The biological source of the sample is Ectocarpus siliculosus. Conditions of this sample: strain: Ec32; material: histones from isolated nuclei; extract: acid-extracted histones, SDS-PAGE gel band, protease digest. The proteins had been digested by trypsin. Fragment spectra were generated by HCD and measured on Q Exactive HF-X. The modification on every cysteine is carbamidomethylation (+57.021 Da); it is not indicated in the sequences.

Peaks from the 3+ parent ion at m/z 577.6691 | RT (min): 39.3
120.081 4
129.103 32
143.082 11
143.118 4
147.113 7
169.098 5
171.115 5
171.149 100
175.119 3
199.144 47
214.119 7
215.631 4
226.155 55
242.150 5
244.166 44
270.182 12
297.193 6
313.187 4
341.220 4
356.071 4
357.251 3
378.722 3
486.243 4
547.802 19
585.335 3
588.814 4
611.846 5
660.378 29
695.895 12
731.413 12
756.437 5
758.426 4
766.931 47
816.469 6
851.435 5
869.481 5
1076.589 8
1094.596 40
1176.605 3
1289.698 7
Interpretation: VVAAAPKPQGNINNLPK (99%)
Modifications: none; Calculated mass: 1729.9839 Da; Error: +0.9 ppm; Matched intensity: 89%; Bonds covered: 12 of 16; Taxon: Ectocarpus siliculosus
Peaks accounted for: y1-H2O = 129.10 | AA internal = 143.08 | y1 = 147.11 | AP internal = 169.10 | a2 = 171.15 | b2 = 199.14 | AAA internal = 214.12 | y2-H2O = 226.16 | VAA internal = 242.15 | y2 = 244.17 | b3 = 270.18 | APK internal = 297.19 | VAAA internal = 313.19 | b4 = 341.22 | y3 = 357.25 | y10++ = 547.80 | y5 = 585.34 | y11++ = 611.85 | y12++ = 660.38 | y13++ = 695.90 | y14++ = 731.41 | y15-NH3++ = 758.43 | y15++ = 766.93 | y16++ = 816.47 | y8 = 869.48 | y10 = 1094.60